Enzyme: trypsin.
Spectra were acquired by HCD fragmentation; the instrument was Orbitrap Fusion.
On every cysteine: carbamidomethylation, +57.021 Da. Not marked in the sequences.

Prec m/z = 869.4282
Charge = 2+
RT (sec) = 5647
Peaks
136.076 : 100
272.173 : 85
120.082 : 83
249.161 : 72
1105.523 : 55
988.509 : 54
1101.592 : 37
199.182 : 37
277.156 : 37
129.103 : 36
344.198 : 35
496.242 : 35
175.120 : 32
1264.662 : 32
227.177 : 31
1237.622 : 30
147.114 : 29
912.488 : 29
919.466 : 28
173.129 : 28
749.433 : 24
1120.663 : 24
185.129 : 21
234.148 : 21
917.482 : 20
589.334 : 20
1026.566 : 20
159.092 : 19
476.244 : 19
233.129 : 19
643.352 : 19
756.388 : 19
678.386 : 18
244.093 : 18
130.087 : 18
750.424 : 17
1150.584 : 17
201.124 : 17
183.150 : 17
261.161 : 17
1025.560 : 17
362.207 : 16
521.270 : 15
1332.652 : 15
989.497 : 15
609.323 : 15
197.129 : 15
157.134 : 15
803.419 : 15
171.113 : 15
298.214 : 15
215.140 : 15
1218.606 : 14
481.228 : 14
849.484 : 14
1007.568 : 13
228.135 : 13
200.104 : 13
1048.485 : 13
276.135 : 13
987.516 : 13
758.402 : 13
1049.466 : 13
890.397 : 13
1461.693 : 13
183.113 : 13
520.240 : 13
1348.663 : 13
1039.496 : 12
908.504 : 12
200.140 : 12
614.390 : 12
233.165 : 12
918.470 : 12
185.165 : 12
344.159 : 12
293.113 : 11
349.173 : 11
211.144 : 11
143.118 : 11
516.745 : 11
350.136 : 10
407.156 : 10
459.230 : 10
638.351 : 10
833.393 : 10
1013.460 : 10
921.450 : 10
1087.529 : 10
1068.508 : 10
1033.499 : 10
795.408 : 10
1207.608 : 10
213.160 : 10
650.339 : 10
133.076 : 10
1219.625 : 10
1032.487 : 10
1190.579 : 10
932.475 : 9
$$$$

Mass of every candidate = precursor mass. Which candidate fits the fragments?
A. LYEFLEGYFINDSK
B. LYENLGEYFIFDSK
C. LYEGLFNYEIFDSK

The answer is B.

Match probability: 99%
Fragment assignments:
Imm-F	120.082
y1-18	129.103
y1-17	130.087
Imm-Y	136.076
y1	147.114
y2	234.148
a2	249.161
b2	277.156
y3	349.173
internal GEY	350.136
internal YEN	407.156
y4	496.242
b4	520.240
y5	609.323
y6	756.388
y7	919.466
y9	1105.523
y10	1218.606
y11	1332.652
y12	1461.693